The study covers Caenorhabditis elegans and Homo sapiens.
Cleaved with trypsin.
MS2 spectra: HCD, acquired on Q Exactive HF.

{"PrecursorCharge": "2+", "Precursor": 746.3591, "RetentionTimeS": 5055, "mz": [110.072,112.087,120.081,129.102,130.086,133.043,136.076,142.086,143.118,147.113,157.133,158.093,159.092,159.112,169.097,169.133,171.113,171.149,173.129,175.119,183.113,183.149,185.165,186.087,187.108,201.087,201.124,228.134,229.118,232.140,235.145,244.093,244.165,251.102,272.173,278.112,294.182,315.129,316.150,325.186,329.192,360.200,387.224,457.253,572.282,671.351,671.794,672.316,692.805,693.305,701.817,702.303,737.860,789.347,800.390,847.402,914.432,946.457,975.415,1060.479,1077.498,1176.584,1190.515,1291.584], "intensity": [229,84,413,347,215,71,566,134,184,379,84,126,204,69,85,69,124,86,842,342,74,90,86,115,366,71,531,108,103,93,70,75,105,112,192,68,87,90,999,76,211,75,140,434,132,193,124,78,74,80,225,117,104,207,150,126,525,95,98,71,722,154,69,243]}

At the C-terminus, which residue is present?
Arginine [R].

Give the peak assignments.
112.087: immonium R-NH3, 136.076: immonium Y, 158.093: y1-NH3, 173.129: a2, 175.119: y1, 183.113: b2-H2O, 186.087: internal-QG, 201.124: b2, 229.118: internal-LD, 244.093: internal-NE, 272.173: y2, 278.112: internal-YN, 316.150: b3, 329.192: y3, 457.253: y4, 572.282: y5, 671.351: y6, 800.390: y7, 914.432: y8, 1060.479: y9-NH3, 1077.498: y9, 1291.584: y11

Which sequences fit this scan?
SLDVYNEVDQGPR
Estimated confidence: firm
Runners-up: none found